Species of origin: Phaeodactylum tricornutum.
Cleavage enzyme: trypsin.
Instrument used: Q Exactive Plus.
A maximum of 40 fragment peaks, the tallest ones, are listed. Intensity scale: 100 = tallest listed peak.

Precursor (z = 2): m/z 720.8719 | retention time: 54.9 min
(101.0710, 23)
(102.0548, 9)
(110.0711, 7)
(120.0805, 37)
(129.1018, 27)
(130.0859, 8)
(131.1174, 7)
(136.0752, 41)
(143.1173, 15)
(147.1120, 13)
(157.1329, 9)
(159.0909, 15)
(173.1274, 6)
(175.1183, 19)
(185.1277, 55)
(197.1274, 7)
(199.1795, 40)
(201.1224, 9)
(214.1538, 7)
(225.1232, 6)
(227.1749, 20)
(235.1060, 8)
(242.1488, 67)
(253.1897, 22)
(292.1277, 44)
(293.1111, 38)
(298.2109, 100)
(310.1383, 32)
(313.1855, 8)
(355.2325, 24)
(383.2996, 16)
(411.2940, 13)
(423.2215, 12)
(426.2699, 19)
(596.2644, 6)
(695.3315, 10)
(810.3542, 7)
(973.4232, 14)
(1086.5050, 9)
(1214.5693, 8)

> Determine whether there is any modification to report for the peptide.
Modifications to report: none.

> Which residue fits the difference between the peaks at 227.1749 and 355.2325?
Between the peaks lies a gap of 128.0576, matching glutamine (Q), for which the residue mass is 128.0586.

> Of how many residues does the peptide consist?
11 residues.

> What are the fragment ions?
y1 at 175.1183, y4 at 596.2644, y5 at 695.3315, y6 at 810.3542, y7 at 973.4232, y8 at 1086.5050, y9 at 1214.5693, b2 at 227.1749, b3 at 355.2325, a2 at 199.1795, Q immonium at 101.0710, E immonium at 102.0548, Y immonium at 136.0752

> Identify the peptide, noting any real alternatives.
  IIQLYDVYEER [near certain]

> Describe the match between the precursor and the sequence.
The theoretical m/z is 720.8721, which gives an error of -0.3 ppm.

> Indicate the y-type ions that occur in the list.
y1, y4, y5, y6, y7, y8 and y9.